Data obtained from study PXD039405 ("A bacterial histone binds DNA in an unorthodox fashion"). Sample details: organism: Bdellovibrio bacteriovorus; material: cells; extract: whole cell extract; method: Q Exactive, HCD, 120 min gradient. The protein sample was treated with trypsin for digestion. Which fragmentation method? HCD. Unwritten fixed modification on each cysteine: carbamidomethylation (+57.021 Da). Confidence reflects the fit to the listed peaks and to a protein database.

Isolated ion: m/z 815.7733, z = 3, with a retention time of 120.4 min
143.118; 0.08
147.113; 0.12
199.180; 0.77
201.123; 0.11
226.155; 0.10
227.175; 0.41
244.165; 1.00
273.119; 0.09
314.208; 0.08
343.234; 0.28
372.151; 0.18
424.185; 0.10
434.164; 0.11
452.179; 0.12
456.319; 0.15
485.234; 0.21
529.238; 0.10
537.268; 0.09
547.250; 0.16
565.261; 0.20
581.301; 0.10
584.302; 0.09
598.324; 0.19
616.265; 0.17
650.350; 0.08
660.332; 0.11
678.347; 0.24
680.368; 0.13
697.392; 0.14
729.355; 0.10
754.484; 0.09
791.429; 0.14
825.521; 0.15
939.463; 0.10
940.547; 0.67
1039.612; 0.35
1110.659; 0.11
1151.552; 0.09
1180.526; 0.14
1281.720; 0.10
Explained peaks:
y1: 147.113
y2: 244.165
y3: 343.234
y4: 456.319
y7: 754.484
y8: 825.521
y9: 940.547
y10: 1039.612
y11: 1110.659
y13: 1281.720
b2: 227.175
b3: 314.208
b7: 678.347
b8: 791.429
y2-H2O: 226.155
b7-H2O: 660.332
a2: 199.180
a7: 650.350
internal IS: 201.123
internal SAN: 273.119
internal DANA: 372.151
Call: IISSGGYISANTGNAVDANAILVPK (confident)
Molecular formula: C107H177N29O36; Intensity explained: 69%; Cleavages seen: 14 of 24; Protein: Succinate dehydrogenase/fumarate reductase iron-sulfur subunit (B9G79_00035, A0A1Z3N3N0); Residues: 128-152; Observed mass: 2444.298 Da; Stretches of unproven order: S4-Y7, S9-T12, G13-N14, N19-I21